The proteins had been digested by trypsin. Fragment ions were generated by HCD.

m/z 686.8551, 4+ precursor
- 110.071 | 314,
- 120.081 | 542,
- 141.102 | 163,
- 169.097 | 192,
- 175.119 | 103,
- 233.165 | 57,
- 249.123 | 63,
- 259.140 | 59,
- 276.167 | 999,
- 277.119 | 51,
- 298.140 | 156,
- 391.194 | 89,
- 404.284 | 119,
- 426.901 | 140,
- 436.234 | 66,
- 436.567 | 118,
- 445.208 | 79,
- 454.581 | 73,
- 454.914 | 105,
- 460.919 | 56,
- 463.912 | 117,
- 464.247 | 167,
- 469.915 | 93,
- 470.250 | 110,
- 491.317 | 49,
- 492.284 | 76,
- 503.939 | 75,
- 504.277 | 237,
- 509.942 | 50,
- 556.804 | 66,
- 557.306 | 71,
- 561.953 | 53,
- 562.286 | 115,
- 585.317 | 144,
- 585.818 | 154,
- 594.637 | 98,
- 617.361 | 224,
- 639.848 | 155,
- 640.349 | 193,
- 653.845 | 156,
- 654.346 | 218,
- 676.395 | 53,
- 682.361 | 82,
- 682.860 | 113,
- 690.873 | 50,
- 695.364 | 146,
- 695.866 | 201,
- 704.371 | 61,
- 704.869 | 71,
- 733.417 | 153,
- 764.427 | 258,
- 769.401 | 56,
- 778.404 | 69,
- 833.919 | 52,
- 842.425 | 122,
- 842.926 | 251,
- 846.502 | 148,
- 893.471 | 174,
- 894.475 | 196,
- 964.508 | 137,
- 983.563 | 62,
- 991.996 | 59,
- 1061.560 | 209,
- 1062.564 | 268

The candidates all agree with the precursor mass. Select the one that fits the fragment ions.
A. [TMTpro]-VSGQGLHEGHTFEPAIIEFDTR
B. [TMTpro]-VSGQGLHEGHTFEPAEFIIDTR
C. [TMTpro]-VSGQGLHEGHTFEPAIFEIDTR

Pick B, [TMTpro]-VSGQGLHEGHTFEPAEFIIDTR.

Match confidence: 0.99
Annotated peaks: 175.119 y1; 276.167 y2; 391.194 y3; 504.277 y4; 617.361 y5; 764.427 y6; 893.471 y7; 964.508 y8; 1061.560 y9; 404.284 b1; 491.317 b2; 676.395 b4; 733.417 b5; 846.502 b6; 983.563 b7; 492.284 b7(2+); 556.804 b8(2+); 585.317 b9(2+); 653.845 b10(2+); 436.234 b10(3+); 704.371 b11(2+); 469.915 b11(3+); 842.425 b13(2+); 561.953 b13(3+); 259.140 y2-NH3; 695.364 b11-H2O(2+); 833.919 b13-NH3(2+); 141.102 internal PA-CO; 169.097 internal PA; 249.123 internal TF; 277.119 internal FE; 298.140 internal EPA; 445.208 internal FEPA; 110.071 H immonium; 120.081 F immonium; 470.250 b11(3+) 13C; 557.306 b8(2+) 13C; 585.818 b9(2+) 13C; 654.346 b10(2+) 13C; 695.866 b11-H2O(2+) 13C; 704.869 b11(2+) 13C; 894.475 y7 13C; 1062.564 y9 13C